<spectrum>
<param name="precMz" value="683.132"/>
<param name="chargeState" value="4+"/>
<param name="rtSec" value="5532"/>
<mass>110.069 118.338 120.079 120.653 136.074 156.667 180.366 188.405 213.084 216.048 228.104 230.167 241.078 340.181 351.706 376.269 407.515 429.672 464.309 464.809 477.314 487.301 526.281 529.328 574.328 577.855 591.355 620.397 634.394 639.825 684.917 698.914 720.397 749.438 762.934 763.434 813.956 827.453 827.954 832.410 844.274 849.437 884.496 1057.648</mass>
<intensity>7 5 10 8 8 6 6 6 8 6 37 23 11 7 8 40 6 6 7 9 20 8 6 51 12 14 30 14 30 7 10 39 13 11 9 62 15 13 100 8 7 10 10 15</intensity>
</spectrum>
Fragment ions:
whole tag 230.167
int(LEP) 340.181
y1 376.269
b4^2 464.809
y2 477.314
b5^2 529.328
y3-NH3 574.328
b6^2 577.855
y3 591.355
b7^2 634.394
b8^2 698.914
y4 720.397
b9^2 763.434
b10^2 827.954
y5-NH3 832.410
y5 849.437
b11^2 884.496
b5 1057.648
Best hit: [TMT6plex]-DLK[TMT6plex]LEPLEEEIIEENTK[TMT6plex]
Assignment confidence: 99%
Molecular formula: C113[13C]12H208N23[15N]3O40
Calculated mass: 2728.5355 Da
Intensity explained: 67%
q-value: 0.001
Species: Mus musculus
Precursor neutral mass: 2728.499 Da
Order taken from the database: D1-L4

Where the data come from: Taxon: Mus musculus. The sample: run type: fraction series; material: striatum; mixed conditions: vehicle + L-dopa and sitagliptin + L-dopa; fraction: fraction 05. Protein digestion was performed with trypsin. For these measurements the instrument was Orbitrap Exploris 240 and fragmentation was done by HCD.